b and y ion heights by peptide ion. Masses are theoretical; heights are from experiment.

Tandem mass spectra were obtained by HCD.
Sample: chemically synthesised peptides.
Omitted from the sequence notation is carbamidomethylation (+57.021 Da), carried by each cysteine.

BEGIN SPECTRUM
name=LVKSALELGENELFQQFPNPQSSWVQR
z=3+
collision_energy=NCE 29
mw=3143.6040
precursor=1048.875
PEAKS
1198.596;1.00 y10
987.501;0.41 y8
494.254;0.28 y8(2+)
599.802;0.28 y10(2+)
1345.665;0.18 y11
673.336;0.17 y11(2+)
762.389;0.16 y6
303.178;0.12 y2
854.535;0.09 b8
741.451;0.09 b7
675.357;0.09 y5
402.246;0.09 y3
642.346;0.08 b12(2+)
1101.544;0.08 y9
588.325;0.08 y4
900.481;0.07 b16(2+)
175.119;0.07 y1
612.408;0.06 b6
1473.723;0.06 y12
1396.768;0.06 b13
974.015;0.05 b17(2+)
1283.684;0.05 b12
1543.837;0.04 b14
836.451;0.04 b15(2+)
551.275;0.04 y9(2+)
890.448;0.03 y7
499.324;0.03 b5
1040.599;0.03 b10
1601.782;0.02 y13
698.888;0.02 b13(2+)
1947.022;0.02 b17
1154.642;0.02 b11
801.395;0.02 y13(2+)
911.556;0.02 b9
772.422;0.02 b14(2+)
1671.895;0.02 b15
428.287;0.02 b4
213.160;0.01 b2
341.255;0.01 b3
1799.954;0.01 b16
1748.850;0.01 y14
931.471;0.01 y15(2+)
737.365;0.01 y12(2+)
577.824;0.01 b11(2+)
874.929;0.01 y14(2+)
1022.541;0.01 b18(2+)
1202.588;0.01 y20(2+)
1079.563;0.01 b19(2+)
445.728;0.01 y7(2+)
END SPECTRUM

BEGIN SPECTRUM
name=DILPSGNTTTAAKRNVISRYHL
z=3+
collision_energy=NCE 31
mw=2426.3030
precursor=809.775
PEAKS
1043.561;1.00 y19(2+)
229.118;0.39 b2
995.035;0.26 y18(2+)
951.519;0.15 y17(2+)
1100.103;0.07 y20(2+)
815.463;0.06 y14(2+)
342.202;0.05 b3
865.987;0.04 y15(2+)
923.008;0.04 y16(2+)
764.939;0.04 y13(2+)
697.352;0.03 b7
269.161;0.03 y2
678.897;0.02 y11(2+)
714.415;0.02 y12(2+)
439.255;0.01 b4
END SPECTRUM

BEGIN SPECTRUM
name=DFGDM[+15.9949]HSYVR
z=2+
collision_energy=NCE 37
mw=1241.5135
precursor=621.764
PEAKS
524.283;1.00 y4
661.342;0.62 y5
175.119;0.49 y1
437.251;0.31 y3
331.174;0.31 y5(2+)
263.103;0.30 b2
490.716;0.18 y8(2+)
320.124;0.16 b3
980.425;0.15 y8
274.187;0.15 y2
404.692;0.14 y6(2+)
564.251;0.11 y9(2+)
435.151;0.10 b4
808.377;0.09 y6
923.404;0.04 y7
462.206;0.04 y7(2+)
806.277;0.02 b7
719.245;0.02 b6
END SPECTRUM

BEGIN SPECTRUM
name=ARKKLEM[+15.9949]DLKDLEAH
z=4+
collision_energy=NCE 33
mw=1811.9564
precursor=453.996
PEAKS
156.077;1.00 y1
494.766;0.70 b8(2+)
584.267;0.68 y5
227.114;0.44 y2
413.227;0.40 y7(2+)
469.241;0.28 y4
356.156;0.25 y3
356.685;0.22 y6(2+)
551.308;0.22 b9(2+)
448.915;0.18 b11(3+)
299.213;0.15 b5(2+)
484.335;0.13 b4
363.735;0.12 b6(2+)
242.671;0.11 b4(2+)
712.362;0.10 y6
356.240;0.09 b3
437.252;0.08 b7(2+)
615.355;0.05 b10(2+)
228.146;0.05 b2
672.869;0.05 b11(2+)
486.610;0.04 b12(3+)
726.462;0.04 b6
597.419;0.04 b5
608.779;0.03 y10(2+)
529.624;0.03 b13(3+)
553.303;0.03 b14(3+)
235.124;0.02 y4(2+)
470.740;0.02 y8(2+)
544.258;0.02 y9(2+)
330.180;0.02 b8(3+)
988.524;0.02 b8
410.573;0.02 b10(3+)
665.321;0.02 y11(2+)
292.637;0.01 y5(2+)
314.163;0.01 y8(3+)
1101.609;0.01 b9
END SPECTRUM

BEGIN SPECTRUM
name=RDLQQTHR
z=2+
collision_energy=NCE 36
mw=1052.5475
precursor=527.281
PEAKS
175.119;1.00 y1
879.443;0.33 b7
782.427;0.31 y6
897.454;0.31 y7
742.384;0.25 b6
272.135;0.20 b2
513.278;0.13 b4
312.178;0.13 y2
641.337;0.13 b5
449.230;0.12 y7(2+)
669.343;0.09 y5
541.284;0.08 y4
413.226;0.06 y3
440.225;0.06 b7(2+)
385.219;0.05 b3
321.172;0.02 b5(2+)
END SPECTRUM

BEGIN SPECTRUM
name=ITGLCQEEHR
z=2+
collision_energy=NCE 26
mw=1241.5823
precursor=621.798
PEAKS
565.256;1.00 y9(2+)
514.733;0.71 y8(2+)
1028.458;0.54 y8
858.352;0.51 y6
215.139;0.17 b2
698.322;0.16 y5
570.263;0.16 y4
312.178;0.12 y2
429.680;0.12 y6(2+)
1129.505;0.10 y9
272.160;0.10 b3
486.222;0.09 y7(2+)
175.119;0.08 y1
441.220;0.07 y3
971.436;0.06 y7
1068.478;0.04 b9
385.245;0.04 b4
545.275;0.02 b5
931.419;0.02 b8
802.376;0.02 b7
673.334;0.01 b6
END SPECTRUM

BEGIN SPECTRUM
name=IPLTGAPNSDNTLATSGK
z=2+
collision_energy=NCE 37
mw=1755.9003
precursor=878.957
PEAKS
211.144;1.00 b2
1204.580;0.62 y12
147.113;0.46 y1
392.214;0.35 y4
291.166;0.30 y3
463.251;0.30 y5
204.134;0.27 y2
791.426;0.19 y8
576.335;0.17 y6
324.228;0.14 b3
1332.639;0.14 y14
993.485;0.12 y10
677.383;0.10 y7
425.276;0.09 b4
602.794;0.09 y12(2+)
553.334;0.08 b6
482.297;0.06 b5
END SPECTRUM